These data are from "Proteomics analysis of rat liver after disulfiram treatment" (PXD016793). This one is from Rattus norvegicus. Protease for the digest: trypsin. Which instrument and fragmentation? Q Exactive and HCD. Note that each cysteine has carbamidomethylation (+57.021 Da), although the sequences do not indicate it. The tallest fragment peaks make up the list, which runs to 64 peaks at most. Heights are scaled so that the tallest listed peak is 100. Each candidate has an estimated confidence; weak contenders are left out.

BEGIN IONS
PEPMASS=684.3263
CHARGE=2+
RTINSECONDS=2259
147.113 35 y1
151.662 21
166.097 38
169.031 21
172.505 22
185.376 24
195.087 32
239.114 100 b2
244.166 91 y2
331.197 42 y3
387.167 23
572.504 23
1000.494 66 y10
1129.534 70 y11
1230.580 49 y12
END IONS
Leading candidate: HTESGPAELDSPK, probability 0.99
Modifications: none
Calculated monoisotopic mass: 1366.6365 Da
Precursor error: +1.1 ppm
Bond coverage: 6 of 12
Protein: protein-serine/threonine phosphatase (Ppm1b, A0A0G2K7Q5)
Position in protein: 472-484
Organism: Rattus norvegicus
Order not fixed by the main ion series: S4-D10